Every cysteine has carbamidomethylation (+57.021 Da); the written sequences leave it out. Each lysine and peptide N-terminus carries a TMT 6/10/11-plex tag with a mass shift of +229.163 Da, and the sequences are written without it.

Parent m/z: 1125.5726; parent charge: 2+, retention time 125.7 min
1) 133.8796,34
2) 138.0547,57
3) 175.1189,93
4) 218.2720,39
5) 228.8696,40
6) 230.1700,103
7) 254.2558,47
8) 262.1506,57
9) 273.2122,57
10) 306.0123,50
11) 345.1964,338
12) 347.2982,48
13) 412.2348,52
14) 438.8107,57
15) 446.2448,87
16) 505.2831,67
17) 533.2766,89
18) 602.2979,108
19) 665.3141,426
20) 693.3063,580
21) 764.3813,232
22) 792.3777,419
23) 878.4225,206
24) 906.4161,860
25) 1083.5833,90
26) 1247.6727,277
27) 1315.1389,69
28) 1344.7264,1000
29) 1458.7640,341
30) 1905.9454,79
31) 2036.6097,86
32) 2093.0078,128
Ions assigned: y1 +R 175.1189, y2 +S 262.1506, y11 1247.6727, y12 +P 1344.7264, y13 +N 1458.7640, y17 1905.9454, b1 +D 345.1964, b2 +T 446.2448, b3 +S 533.2766, b4 +C 693.3063, b5 +V 792.3777, b6 +N 906.4161, a3 505.2831, a4 665.3141, a5 764.3813, a6 878.4225, intact tag 230.1700
Suggested sequence: DTSCVNPPTVQNAYIVSR (high, 99%)
Molecular formula: C93[13C]4H157N26[15N]O32S
Theoretical neutral mass: 2249.1313 Da
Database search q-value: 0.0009
From protein: Complement factor H (CFH, P08603)
Organism: Homo sapiens
Precursor neutral mass: 2249.131 Da
Order not fixed by the main ion series: P8-V16

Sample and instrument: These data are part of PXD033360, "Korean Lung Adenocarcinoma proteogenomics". Species of origin: Homo sapiens. Sample conditions: material: lung tissue; clinical group: never-smoker lung adenocarcinoma without EGFR or ALK alteration; extract: tryptic peptides, high-pH reversed-phase fraction, global proteome; fraction: 6. Digest: trypsin. Acquisition: HCD on Q Exactive.